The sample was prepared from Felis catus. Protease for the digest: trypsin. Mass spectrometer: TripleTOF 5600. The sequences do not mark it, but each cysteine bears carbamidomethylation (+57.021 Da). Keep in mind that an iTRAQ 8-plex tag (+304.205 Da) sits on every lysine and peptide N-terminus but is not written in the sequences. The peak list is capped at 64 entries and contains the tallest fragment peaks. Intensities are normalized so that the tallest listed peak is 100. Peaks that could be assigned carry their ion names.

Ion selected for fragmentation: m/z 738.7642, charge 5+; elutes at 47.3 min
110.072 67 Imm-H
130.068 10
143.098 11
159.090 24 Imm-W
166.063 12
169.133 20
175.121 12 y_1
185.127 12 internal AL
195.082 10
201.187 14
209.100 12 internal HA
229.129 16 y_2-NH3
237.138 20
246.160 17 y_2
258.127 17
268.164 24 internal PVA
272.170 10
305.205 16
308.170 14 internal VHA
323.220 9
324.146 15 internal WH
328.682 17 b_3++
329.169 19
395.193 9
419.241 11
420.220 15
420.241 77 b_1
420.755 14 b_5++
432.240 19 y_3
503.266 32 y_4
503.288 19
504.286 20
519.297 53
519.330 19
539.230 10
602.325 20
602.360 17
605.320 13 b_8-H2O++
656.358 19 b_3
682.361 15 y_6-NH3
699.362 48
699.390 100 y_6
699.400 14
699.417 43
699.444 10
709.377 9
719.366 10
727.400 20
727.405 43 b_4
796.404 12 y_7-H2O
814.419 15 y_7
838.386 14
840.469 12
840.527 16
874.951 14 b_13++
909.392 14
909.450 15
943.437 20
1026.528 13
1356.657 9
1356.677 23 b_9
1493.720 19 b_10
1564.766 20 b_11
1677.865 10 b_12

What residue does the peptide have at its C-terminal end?
R = arginine.

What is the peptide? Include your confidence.
1. DVHALWSNEHALAWHLGDDFQEDPVAWAR [99%]